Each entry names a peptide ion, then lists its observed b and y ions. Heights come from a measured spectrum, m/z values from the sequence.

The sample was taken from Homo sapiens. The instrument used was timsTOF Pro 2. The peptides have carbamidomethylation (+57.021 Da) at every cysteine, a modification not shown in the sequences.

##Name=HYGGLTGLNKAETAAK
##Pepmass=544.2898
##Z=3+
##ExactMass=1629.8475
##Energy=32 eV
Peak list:
218.150=71 y2
289.187=402 y3
301.130=674 b2
343.666=122 b7^2
358.151=116 b3
359.708=151 y7^2
390.235=470 y4
415.172=626 b4
416.730=312 y8^2
473.272=174 y9^2
501.783=259 y10^2
519.277=322 y5
521.277=130 b10^2
528.257=769 b5
552.306=198 y11^2
556.796=254 b11^2
590.314=999 y6
608.848=55 y12^2
621.317=145 b12^2
629.304=166 b6
637.359=55 y13^2
665.870=248 y14^2
671.841=34 b13^2
686.326=663 b7
718.409=455 y7
747.402=108 y15^2
799.410=280 b8
832.452=254 y8
913.453=341 b9
945.536=182 y9
1002.558=373 y10
1041.548=37 b10
1103.605=240 y11
1112.585=87 b11
1330.733=26 y14

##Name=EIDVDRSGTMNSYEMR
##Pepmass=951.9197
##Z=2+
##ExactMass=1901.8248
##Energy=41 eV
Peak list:
306.159=545 y2
572.256=944 b5
799.340=363 y6
815.389=999 b7
930.381=509 y7
1175.482=182 y10
1597.680=400 b14

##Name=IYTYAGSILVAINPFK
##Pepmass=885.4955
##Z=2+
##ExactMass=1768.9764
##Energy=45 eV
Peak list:
277.155=247 b2
294.181=467 y2
378.202=999 b3
391.234=220 y3
505.277=284 y4
541.266=92 b4
612.303=202 b5
618.361=614 y5
689.398=458 y6
756.356=183 b7
788.466=101 y7
869.440=183 b8
901.551=770 y8
982.524=266 b9
1014.635=275 y9
1081.593=183 b10
1101.667=513 y10
1158.688=632 y11
1229.725=541 y12
1265.714=302 b12
1392.789=312 y13
1476.810=101 b14
1493.836=275 y14
1656.900=211 y15

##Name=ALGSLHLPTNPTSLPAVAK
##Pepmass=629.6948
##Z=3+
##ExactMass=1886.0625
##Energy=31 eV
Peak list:
388.255=265 y4
442.266=590 b5
485.308=518 y5
502.780=132 b10^2
579.325=337 b6
685.424=578 y7
692.409=325 b7
851.978=999 y17^2
883.525=433 y9
890.509=385 b9
1004.552=265 b10

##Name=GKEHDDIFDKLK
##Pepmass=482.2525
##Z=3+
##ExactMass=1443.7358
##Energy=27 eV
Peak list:
315.166=100 b3
325.697=454 y5^2
341.643=999 b6^2
388.292=209 y3
398.185=254 b7^2
452.225=336 b4
503.319=354 y4
565.796=318 y9^2
567.252=91 b5
630.317=263 y10^2
650.387=872 y5
682.279=445 b6
763.471=472 y6
795.363=191 b7
878.498=263 y7
993.525=91 y8
1130.584=354 y9
1185.553=191 b10

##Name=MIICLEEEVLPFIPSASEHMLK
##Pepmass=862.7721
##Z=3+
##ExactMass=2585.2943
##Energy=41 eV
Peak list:
245.132=227 b2
358.216=154 b3
500.250=362 y9^2
518.247=63 b4
528.296=357 y4
556.792=193 y10^2
631.331=121 b5
657.339=232 y5
678.853=125 y12^2
744.371=58 y6
760.373=106 b6
889.416=236 b7
902.440=241 y8
978.493=48 y17^2
999.493=999 y9
1018.458=53 b8
1035.035=241 y18^2
1115.050=53 y19^2
1117.527=323 b9
1230.611=285 b10
1259.645=97 y11
1356.698=545 y12
1469.782=343 y13
1474.732=121 b12
1568.850=116 y14
1587.816=48 b13

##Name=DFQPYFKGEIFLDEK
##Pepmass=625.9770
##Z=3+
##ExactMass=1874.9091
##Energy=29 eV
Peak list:
391.161=644 b3
504.266=565 y4
539.793=815 y9^2
651.335=657 y5
743.374=329 b12^2
743.385=999 y12^2
950.483=355 y8
1225.589=631 b10

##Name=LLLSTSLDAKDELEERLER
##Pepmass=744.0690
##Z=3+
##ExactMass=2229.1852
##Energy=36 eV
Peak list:
227.175=999 b2
340.259=530 b3
472.762=292 y7^2
537.283=221 y8^2
658.844=239 y10^2
694.362=97 y11^2
751.876=716 y12^2
808.418=354 y13^2
851.934=318 y14^2
902.458=195 y15^2
944.516=424 y7
945.974=124 y16^2
1002.516=513 y17^2
1059.058=292 y18^2
1073.559=212 y8
1157.641=212 b11

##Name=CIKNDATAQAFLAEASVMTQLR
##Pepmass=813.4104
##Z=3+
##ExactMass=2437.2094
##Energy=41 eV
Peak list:
288.203=379 y2
402.189=537 b7^2
416.262=268 y3
437.708=999 b8^2
501.737=389 b9^2
517.309=647 y4
537.256=990 b10^2
610.790=500 b11^2
631.287=268 b5
648.350=537 y5
702.324=287 b6
747.418=213 y6
803.372=407 b7
834.450=814 y7
874.409=92 b8
905.487=500 y8
1034.530=139 y9
1073.504=102 b10
1105.567=444 y10
1218.651=453 y11
1220.573=204 b11
1365.719=130 y12
1436.757=102 y13

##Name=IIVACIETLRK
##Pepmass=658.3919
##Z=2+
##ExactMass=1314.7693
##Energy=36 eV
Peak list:
227.175=904 b2
326.244=856 b3
517.346=698 y4
557.312=365 b5
646.388=967 y5
759.472=602 y6
919.503=777 y7
990.540=777 y8
1089.609=999 y9

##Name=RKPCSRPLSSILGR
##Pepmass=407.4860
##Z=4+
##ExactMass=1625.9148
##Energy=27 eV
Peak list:
232.140=282 y2
285.203=423 b2
345.224=729 y3
393.214=999 b6^2
441.740=540 b7^2
458.309=317 y4
498.282=294 b8^2
541.798=646 b9^2
542.287=118 b4
545.341=940 y5
585.314=823 b10^2
629.319=317 b5
632.373=564 y6
745.457=153 y7